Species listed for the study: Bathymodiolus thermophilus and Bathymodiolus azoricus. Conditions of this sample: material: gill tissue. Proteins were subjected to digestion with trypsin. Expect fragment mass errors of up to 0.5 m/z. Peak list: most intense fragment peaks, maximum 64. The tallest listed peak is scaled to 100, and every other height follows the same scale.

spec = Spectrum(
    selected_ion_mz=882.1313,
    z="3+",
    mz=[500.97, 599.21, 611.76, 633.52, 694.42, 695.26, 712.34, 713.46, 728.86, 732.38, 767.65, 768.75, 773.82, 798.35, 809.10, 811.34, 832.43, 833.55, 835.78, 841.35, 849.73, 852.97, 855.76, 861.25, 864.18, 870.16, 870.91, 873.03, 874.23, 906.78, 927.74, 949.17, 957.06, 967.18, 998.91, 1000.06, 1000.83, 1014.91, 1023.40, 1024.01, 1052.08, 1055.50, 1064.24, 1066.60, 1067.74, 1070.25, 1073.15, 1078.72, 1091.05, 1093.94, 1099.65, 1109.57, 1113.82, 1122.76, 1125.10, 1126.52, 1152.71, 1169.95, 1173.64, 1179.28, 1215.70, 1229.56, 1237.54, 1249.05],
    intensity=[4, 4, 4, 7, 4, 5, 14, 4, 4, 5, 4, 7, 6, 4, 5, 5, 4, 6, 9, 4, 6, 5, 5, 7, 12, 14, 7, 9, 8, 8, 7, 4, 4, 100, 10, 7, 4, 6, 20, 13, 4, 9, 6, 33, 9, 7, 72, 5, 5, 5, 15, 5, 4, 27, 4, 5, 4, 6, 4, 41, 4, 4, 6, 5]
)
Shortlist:
1. WTLVVIPDADKGLGTNMTVSVDANK [0.99]
Chemical formula: C116H190N30O38S
Theoretical neutral mass: 2643.3578 Da
Mass error: +5.4 ppm
Share of listed intensity explained: 47%
Backbone bonds with an ion: 7 of 24
Peak labels: 599.21 b5 | 712.34 b6 | 713.46 b6 M+1 | 732.38 y7 | 957.06 b18^2+ | 967.18 y19^2+ | 1023.40 y20^2+ | 1073.15 y21^2+ | 1099.65 b21^2+ | 1122.76 y22^2+ | 1179.28 y23^2+ or y11 | 1229.56 y24^2+